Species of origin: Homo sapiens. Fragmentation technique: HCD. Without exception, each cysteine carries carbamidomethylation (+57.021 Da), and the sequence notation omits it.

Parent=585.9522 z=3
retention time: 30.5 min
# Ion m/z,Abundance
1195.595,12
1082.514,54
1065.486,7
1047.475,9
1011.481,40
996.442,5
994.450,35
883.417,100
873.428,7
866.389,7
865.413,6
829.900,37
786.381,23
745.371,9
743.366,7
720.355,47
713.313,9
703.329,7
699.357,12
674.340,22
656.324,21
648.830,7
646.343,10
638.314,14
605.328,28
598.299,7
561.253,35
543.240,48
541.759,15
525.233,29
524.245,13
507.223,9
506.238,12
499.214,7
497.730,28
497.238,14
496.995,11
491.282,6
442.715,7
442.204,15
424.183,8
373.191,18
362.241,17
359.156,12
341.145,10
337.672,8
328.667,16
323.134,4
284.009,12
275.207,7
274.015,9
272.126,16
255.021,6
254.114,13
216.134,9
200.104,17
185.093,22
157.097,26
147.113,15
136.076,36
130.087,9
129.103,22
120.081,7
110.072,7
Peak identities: 147.11 [y(1)]; 275.21 [y(2)]; 362.24 [y(3)]; 491.28 [y(4)]; 605.33 [y(5)]; 720.36 [y(6)]; 883.42 [y(7)]; 1011.48 [y(8)]; 506.24 [y(8)^2]; 1082.51 [y(9)]; 541.76 [y(9)^2]; 1195.60 [y(10)]; 598.30 [y(10)^2]; 648.83 [y(11)^2]; 699.36 [y(12)^2]; 786.38 [y(14)^2]; 829.90 [y(15)^2]; 185.09 [b(2)]; 272.13 [b(3)]; 359.16 [b(4)]; 561.25 [b(6)]; 674.34 [b(7)]; 745.37 [b(8)]; 873.43 [b(9)]; 129.10 [y(1)-H2O]; 130.09 [y(1)-NH3]; 703.33 [y(6)-NH3]; 865.41 [y(7)-H2O]; 866.39 [y(7)-NH3]; 994.45 [y(8)-NH3]; 497.24 [y(8)-H2O^2]; 497.73 [y(8)-NH3^2]; 1065.49 [y(9)-NH3]; 254.11 [b(3)-H2O]; 341.15 [b(4)-H2O]; 543.24 [b(6)-H2O]; 656.32 [b(7)-H2O]; 157.10 [a(2)]; 646.34 [a(7)]; 200.10 [internal-AQ]; 216.13 [internal-SK]; 136.08 [immonium Y]
Possible peptides:
1. PSSSTTLAQYDNESKK, firm, 99%
Chemical formula: C73H118N20O30
Calculated monoisotopic mass: 1754.8323 Da
Matched intensity: 80%
Backbone bonds with an ion: 15 of 15
Protein: Cytoplasmic tyrosine-protein kinase BMX (BMX, P51813)
Protein positions: 185-200
Protein's organism: Homo sapiens
Precursor neutral mass: 1754.835 Da
Stretches of unproven order: none